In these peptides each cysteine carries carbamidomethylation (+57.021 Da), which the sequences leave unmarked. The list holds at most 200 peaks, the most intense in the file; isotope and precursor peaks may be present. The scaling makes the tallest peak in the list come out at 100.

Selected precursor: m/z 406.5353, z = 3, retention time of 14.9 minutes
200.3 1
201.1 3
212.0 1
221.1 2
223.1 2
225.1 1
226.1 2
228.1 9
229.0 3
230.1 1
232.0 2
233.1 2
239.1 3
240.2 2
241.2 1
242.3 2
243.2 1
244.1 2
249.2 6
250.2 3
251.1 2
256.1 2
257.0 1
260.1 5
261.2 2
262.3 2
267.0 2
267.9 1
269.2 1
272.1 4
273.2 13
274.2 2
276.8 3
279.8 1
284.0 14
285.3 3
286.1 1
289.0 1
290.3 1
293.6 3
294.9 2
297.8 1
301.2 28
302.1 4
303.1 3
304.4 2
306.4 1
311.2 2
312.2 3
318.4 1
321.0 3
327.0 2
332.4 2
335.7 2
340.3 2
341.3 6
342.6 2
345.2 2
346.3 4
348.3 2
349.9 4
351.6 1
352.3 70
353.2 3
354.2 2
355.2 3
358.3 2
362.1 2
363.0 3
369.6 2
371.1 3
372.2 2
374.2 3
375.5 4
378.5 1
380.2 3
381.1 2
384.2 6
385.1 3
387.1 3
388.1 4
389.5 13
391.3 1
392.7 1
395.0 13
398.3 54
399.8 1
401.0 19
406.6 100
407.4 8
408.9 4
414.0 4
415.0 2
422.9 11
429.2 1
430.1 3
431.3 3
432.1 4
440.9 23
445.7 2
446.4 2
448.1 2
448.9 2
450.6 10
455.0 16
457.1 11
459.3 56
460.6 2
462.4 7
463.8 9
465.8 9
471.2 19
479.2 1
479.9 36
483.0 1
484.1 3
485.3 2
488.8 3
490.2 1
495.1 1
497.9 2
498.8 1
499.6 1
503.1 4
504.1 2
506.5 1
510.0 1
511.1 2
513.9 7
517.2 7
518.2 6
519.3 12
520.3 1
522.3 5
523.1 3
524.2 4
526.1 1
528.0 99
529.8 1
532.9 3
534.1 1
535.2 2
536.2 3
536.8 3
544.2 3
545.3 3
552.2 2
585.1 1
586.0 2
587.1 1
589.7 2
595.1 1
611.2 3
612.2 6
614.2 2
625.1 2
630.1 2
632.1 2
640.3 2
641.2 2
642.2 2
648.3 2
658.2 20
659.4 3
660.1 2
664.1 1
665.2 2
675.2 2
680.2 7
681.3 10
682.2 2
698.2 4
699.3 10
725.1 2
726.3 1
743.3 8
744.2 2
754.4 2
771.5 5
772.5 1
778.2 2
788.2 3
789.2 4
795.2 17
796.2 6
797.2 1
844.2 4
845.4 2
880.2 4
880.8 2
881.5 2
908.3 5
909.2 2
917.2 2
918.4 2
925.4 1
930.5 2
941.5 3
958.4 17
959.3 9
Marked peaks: 260.1 (y2), 273.2 (a2), 301.2 (b2), 352.3 (y8+++), 374.2 (y3), 395.0 (y6++), 422.9 (b6++), 430.1 (b3), 459.3 (y7++), 471.2 (b7-NH3++ or b7-H2O++), 479.9 (b7++), 528.0 (y8++), 958.4 (b7), 959.3 (b7 13C)
Proposed sequence: YHEREENIK
Match confidence: 99%
Mods: none; Chemical formula: C52H80N16O18; Mass error: +0.3 ppm; Explained intensity: 33%; Observed mass: 1216.584 Da; Stretches of unproven order: R4-E6, I8-K9

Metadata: Organism of origin: Bacillus subtilis subsp. subtilis NCIB 3610 = ATCC 6051 = DSM 10. Recorded for this sample: strain: NCIB 3610; material: pellicle biofilm cells; time: 32 h. Digestion protease: trypsin. Fragmentation was done with HCD. Expect fragment mass errors of up to 0.5 m/z.